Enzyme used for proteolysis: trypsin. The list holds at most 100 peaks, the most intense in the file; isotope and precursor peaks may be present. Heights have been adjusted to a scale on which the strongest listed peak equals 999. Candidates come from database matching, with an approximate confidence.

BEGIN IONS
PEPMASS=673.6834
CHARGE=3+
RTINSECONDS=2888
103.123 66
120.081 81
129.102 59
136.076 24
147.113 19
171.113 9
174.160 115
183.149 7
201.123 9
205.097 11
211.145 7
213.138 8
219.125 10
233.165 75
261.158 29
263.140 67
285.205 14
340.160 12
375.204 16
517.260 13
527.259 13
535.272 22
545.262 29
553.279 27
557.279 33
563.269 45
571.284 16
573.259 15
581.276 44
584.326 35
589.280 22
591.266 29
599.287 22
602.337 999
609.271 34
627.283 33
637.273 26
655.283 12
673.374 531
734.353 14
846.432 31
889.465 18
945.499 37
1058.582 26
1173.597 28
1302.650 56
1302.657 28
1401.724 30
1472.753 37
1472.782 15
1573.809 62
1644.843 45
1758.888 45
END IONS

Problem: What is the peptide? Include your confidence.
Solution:
- LFNATAVEDLVTRPTEDK: 99%

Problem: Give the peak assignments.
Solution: 120.081 immonium F, 233.165 a2, 1573.809 y14, 129.102 y1-H2O, 1302.650 y11, 1644.843 y15, 1758.888 y16, 945.499 y8, 1472.753 y13, 846.432 b8, 1401.724 y12, 261.158 b2, 1173.597 b11, 1058.582 y9, 589.280 y5, 147.113 y1, 375.204 b3

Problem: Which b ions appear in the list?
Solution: b2, b3, b8 and b11.

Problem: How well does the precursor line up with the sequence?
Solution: Error in ppm: -1.8 (calculated m/z 673.6846).

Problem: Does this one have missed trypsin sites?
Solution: Zero.

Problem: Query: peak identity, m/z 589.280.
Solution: The peak at m/z 589.280 belongs to y5, i.e. the last 5 residues (PTEDK), charge 1+.